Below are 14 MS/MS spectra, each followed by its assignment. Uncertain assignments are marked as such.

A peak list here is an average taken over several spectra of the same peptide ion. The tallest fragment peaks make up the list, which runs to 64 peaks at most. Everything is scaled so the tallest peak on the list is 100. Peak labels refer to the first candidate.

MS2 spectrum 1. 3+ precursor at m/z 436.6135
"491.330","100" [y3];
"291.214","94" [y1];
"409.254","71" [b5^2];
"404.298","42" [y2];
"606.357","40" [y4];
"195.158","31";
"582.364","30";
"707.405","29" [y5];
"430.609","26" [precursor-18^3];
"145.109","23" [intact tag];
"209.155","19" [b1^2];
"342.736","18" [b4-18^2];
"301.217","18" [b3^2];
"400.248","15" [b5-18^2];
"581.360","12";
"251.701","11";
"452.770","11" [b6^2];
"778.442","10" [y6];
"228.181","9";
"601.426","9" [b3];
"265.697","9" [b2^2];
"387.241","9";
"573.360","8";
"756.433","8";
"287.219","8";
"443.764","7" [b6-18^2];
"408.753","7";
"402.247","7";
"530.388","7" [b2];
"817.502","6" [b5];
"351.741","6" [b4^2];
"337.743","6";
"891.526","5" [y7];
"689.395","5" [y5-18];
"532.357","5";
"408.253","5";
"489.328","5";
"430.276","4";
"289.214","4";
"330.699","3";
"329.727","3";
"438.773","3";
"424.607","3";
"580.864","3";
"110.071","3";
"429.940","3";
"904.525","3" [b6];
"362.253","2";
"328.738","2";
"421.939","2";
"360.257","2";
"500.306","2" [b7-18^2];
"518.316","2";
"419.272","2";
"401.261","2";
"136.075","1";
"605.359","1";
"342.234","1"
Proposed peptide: (itraq4)-K(itraq4)LATDSLK(itraq4)
Assignment confidence: 0.99
Bonds covered: 7 of 7

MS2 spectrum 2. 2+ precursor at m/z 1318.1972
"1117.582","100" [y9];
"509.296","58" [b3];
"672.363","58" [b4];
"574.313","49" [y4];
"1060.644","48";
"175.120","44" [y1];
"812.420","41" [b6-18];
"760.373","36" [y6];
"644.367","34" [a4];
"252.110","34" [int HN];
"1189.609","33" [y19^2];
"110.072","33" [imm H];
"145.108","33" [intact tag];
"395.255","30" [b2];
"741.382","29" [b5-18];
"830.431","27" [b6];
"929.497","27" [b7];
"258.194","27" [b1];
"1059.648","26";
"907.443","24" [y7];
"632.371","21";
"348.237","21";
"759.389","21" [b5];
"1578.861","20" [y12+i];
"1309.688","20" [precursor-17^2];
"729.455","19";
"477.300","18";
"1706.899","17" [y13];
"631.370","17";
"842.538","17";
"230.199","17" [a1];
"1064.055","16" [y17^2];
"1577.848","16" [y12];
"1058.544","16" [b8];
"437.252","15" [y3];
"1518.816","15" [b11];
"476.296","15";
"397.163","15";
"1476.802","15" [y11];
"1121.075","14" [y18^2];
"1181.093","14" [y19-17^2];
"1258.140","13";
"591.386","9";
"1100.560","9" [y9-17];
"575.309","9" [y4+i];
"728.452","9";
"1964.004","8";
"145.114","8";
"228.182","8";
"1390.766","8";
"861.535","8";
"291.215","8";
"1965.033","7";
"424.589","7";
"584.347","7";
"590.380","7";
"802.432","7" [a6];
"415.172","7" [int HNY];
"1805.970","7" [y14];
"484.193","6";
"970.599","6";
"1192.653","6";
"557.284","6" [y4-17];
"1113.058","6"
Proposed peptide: (itraq4)-IHNYSAVETSK(itraq4)PLFGEHYVR
Assignment confidence: 0.99
Bonds covered: 15 of 19

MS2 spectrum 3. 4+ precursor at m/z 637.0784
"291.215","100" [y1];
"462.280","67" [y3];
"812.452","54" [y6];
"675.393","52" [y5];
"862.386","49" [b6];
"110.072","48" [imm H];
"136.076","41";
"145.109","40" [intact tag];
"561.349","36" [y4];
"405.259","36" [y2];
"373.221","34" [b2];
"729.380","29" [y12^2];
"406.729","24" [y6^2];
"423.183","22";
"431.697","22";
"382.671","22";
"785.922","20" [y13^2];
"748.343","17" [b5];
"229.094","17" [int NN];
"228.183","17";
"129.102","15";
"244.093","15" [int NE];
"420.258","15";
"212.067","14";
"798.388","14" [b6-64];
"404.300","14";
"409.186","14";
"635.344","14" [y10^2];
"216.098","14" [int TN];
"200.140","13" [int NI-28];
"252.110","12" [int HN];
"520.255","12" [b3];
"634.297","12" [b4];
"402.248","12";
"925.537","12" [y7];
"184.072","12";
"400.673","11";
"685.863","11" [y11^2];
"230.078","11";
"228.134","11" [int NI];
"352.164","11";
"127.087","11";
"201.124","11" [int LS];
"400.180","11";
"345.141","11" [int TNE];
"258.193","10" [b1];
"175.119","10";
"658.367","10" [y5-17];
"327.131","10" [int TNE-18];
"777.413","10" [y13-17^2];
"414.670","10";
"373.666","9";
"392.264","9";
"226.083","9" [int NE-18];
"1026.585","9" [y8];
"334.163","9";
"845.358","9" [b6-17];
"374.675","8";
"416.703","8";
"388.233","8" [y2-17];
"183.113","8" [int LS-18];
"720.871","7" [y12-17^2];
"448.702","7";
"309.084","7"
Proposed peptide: (itraq4)-IDM(ox)NNNILSTNETIHNVGNK(itraq4)
Assignment confidence: 0.99
Bonds covered: 18 of 19

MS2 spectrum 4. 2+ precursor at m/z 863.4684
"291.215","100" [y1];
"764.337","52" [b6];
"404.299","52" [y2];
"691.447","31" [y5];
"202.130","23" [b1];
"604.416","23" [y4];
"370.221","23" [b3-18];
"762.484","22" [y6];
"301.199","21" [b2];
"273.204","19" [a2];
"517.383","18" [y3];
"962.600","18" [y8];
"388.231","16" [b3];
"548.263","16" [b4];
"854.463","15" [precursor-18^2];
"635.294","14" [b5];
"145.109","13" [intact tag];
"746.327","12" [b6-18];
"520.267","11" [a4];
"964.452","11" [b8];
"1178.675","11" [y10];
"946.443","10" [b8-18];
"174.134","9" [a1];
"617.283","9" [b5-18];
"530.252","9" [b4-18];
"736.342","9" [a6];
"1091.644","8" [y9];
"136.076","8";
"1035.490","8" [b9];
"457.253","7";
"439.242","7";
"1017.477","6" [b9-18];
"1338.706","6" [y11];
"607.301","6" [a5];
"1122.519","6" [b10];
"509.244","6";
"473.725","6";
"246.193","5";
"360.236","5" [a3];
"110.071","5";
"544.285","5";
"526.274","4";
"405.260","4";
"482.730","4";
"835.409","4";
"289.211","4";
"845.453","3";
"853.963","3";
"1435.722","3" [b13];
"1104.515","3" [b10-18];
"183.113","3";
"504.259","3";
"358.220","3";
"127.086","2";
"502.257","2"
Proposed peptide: (itraq4)-GVSC(cam)SEVTASSLIK(itraq4)
Assignment confidence: 0.99
Bonds covered: 12 of 13

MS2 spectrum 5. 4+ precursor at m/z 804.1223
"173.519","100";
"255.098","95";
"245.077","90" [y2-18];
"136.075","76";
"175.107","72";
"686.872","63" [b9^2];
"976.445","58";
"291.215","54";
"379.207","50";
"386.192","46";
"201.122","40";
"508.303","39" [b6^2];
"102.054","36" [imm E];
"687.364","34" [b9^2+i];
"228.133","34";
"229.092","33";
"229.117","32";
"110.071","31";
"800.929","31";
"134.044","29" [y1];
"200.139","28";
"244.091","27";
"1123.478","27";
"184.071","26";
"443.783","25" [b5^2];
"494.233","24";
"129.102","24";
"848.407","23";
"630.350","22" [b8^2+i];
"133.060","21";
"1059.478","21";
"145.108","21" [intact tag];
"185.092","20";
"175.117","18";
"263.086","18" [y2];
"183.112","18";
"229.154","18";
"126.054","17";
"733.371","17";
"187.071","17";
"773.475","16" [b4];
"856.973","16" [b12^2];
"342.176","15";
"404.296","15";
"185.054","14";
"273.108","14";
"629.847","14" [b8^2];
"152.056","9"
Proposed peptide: (itraq4)-K(itraq4)NELLEENNLNINDSNES(ph)INGEVED
Assignment confidence: 0.50
Other contenders: (itraq4)-K(itraq4)NELLEENNLNINDS(ph)NESINGEVED (confidence 0.40)

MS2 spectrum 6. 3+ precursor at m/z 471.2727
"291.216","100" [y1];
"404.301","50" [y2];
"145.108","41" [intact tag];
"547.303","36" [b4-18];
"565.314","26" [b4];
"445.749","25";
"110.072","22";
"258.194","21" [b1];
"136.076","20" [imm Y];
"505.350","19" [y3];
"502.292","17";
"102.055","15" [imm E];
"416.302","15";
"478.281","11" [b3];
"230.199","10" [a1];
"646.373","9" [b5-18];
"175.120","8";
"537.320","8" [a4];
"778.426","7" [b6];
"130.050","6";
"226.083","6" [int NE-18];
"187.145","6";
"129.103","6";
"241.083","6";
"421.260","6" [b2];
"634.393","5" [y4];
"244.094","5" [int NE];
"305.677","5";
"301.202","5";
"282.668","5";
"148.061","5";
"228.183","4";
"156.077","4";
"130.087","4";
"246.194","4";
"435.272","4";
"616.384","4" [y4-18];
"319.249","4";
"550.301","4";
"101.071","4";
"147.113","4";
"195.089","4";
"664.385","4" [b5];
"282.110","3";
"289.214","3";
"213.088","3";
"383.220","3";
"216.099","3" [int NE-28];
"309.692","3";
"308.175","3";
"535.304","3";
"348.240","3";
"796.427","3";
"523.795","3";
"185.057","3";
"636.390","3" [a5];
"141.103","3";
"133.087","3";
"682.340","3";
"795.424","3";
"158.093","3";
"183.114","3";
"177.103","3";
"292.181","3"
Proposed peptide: (itraq4)-IYGSVNETLK(itraq4)
Assignment confidence: 0.99
Bonds covered: 9 of 9

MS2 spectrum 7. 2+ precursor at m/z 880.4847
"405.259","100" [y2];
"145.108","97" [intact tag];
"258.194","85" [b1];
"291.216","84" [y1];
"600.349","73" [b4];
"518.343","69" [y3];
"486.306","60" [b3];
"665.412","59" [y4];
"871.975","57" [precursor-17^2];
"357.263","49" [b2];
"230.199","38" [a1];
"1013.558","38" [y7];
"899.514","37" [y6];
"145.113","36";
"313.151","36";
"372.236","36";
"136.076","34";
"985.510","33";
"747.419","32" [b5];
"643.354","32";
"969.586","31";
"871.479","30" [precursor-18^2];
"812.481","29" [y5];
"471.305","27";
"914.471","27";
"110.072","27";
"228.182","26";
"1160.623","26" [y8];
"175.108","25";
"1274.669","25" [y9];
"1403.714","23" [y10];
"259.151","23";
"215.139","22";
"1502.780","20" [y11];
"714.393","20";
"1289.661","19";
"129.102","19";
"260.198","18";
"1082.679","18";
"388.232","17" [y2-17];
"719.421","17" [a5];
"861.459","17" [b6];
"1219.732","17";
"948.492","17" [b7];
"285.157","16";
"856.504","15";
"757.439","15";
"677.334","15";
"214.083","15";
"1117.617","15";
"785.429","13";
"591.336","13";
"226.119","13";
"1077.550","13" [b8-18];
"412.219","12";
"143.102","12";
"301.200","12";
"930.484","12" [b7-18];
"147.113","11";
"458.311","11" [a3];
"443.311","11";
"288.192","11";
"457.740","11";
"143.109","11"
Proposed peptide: (itraq4)-IVENFNSFFLNK(itraq4)
Assignment confidence: 0.99
Bonds covered: 11 of 11

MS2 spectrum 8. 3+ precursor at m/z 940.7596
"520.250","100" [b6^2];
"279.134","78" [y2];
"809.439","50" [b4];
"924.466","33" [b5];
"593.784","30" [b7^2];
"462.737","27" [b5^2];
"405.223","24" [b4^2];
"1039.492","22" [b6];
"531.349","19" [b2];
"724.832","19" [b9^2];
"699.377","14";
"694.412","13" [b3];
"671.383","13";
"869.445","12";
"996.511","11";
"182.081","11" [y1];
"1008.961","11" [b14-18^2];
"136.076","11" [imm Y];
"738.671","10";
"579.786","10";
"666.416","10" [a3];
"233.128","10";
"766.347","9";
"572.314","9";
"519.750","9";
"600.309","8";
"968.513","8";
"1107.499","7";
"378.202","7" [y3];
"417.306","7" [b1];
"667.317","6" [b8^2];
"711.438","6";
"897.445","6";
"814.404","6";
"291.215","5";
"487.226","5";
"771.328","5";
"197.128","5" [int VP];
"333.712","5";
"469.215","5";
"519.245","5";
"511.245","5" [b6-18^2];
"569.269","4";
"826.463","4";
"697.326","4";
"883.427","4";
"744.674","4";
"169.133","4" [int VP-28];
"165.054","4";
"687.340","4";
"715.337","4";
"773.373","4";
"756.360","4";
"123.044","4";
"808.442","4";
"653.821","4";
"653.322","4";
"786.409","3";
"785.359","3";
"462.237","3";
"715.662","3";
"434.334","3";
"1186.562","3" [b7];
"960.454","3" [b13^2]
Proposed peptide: (itraq4)-K(itraq4)NYDDDFFDLSDRDQS(ph)IVPY
Assignment confidence: 0.50
Other contenders: (itraq4)-K(itraq4)NYDDDFFDLS(ph)DRDQSIVPY (confidence 0.45)

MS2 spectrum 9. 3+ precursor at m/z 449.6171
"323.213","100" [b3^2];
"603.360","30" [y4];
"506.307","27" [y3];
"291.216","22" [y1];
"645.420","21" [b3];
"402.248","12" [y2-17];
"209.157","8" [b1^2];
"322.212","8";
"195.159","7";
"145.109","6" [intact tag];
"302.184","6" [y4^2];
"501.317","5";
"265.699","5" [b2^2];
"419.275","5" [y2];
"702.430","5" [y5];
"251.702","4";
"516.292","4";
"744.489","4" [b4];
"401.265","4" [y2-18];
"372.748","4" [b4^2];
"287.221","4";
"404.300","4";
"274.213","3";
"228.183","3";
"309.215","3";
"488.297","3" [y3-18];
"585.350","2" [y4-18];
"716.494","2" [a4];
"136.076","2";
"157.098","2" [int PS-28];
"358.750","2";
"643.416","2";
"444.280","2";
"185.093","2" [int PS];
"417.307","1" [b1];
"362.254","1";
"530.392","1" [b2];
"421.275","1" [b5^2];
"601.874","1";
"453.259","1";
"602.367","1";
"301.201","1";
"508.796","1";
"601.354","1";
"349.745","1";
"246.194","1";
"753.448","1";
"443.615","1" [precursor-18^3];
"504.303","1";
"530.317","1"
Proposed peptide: (itraq4)-K(itraq4)LDVPSQK(itraq4)
Assignment confidence: 0.99
Bonds covered: 7 of 7

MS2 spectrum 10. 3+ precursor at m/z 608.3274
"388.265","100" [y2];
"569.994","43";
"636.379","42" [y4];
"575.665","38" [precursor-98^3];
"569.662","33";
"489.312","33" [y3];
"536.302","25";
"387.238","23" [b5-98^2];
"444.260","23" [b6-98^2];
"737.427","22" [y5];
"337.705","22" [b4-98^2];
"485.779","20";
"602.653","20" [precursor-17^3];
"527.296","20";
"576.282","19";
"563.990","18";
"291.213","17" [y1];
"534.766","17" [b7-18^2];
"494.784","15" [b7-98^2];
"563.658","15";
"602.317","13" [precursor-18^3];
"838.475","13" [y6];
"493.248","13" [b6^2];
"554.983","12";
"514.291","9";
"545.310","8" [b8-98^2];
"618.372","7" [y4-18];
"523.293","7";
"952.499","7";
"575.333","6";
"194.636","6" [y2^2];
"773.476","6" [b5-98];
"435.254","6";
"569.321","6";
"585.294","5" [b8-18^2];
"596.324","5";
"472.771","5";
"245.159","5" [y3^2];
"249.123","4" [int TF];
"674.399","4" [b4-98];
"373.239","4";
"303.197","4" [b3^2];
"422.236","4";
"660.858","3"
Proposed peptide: (itraq4)-K(itraq4)STS(ph)VNTTFTPK(itraq4)
Assignment confidence: 0.75
Other contenders: (itraq4)-K(itraq4)ST(ph)SVNTTFTPK(itraq4) (confidence 0.15); (itraq4)-K(itraq4)S(ph)TSVNTTFTPK(itraq4) (confidence 0.10)

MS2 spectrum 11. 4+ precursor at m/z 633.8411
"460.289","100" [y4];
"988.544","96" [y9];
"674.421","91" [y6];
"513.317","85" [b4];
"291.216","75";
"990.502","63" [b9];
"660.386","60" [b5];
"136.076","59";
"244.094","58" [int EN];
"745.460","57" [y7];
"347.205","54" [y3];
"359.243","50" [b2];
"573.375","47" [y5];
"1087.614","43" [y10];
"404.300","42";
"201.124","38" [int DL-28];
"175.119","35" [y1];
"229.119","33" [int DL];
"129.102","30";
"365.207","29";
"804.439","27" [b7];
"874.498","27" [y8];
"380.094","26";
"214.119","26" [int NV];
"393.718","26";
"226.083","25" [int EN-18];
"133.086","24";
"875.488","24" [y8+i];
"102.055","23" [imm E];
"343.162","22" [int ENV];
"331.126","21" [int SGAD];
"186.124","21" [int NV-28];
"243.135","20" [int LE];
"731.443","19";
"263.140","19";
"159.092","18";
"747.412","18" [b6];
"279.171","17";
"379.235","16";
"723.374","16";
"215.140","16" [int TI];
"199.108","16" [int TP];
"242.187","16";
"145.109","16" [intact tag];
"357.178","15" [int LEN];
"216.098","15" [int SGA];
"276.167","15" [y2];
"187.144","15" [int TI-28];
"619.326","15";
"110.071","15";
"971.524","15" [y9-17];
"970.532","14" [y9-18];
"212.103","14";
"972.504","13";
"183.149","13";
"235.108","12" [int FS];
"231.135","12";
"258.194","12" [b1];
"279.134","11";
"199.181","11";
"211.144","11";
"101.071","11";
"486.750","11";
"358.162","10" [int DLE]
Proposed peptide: (itraq4)-LTPGFSGADLENVVNEATILATR
Assignment confidence: 0.99
Bonds covered: 17 of 22

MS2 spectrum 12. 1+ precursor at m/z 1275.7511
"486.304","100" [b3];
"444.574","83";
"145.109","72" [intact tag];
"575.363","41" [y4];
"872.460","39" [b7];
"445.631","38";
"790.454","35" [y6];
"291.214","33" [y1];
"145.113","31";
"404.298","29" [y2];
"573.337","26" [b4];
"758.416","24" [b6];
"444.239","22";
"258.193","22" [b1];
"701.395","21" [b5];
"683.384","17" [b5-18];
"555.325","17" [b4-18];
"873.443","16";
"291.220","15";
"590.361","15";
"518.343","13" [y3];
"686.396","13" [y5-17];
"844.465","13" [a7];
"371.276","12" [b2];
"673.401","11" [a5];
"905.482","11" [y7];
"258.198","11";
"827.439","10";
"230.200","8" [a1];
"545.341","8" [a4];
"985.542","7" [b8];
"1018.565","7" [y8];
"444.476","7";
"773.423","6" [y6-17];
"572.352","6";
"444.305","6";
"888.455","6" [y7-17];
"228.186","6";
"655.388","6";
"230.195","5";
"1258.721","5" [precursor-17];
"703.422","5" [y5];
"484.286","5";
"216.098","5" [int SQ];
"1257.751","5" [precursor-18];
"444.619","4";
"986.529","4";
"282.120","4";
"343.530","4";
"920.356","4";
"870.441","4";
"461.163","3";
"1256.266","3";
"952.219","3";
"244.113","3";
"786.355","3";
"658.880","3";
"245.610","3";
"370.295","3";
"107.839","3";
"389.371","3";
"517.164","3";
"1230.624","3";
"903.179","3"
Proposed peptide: (itraq4)-LLDSQGNLK(itraq4)
Assignment confidence: 0.99
Bonds covered: 8 of 8

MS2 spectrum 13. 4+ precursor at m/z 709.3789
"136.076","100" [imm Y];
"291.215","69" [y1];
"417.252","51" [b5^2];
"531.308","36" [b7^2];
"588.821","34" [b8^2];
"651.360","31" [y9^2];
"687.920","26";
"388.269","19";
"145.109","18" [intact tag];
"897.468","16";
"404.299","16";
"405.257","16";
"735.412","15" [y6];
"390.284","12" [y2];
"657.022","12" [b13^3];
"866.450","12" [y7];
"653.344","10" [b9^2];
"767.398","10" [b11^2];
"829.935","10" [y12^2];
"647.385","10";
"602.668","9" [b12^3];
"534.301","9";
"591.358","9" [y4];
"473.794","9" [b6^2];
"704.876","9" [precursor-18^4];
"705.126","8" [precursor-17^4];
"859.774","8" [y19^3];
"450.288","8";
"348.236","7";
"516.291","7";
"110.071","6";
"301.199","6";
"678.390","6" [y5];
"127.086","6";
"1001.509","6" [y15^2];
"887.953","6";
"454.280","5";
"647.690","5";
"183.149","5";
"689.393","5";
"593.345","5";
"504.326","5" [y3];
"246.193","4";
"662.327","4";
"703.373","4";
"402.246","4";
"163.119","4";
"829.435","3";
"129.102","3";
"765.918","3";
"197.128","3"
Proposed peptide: (itraq4)-LTSK(itraq4)DLDDELDK(itraq4)YMGSSNVK(itraq4)
Assignment confidence: 0.99
Bonds covered: 15 of 19

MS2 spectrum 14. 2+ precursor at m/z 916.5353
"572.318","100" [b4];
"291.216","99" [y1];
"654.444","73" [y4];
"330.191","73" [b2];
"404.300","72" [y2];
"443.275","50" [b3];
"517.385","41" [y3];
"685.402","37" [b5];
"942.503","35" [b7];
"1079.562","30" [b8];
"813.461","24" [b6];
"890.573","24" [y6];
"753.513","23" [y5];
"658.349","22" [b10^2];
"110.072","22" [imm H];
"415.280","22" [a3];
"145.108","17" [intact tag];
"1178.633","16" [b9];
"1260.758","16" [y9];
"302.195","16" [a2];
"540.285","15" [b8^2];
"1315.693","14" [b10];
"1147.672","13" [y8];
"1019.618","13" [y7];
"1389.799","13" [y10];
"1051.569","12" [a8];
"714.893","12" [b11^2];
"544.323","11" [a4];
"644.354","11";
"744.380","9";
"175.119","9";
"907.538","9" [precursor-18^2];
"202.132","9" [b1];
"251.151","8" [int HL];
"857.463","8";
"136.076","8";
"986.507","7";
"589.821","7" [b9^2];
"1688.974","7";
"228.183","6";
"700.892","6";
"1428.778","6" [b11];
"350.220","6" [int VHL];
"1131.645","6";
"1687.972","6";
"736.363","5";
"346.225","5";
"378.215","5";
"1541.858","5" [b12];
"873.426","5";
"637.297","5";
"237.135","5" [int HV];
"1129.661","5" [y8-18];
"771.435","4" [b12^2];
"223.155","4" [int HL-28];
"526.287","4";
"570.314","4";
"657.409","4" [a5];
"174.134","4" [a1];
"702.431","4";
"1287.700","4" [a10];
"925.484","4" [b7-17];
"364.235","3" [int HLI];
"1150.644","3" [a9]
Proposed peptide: (itraq4)-GQIEIQEHVHLIK(itraq4)
Assignment confidence: 0.99
Bonds covered: 12 of 12

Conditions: Taxonomy: Plasmodium falciparum. Peptides were fragmented with HCD.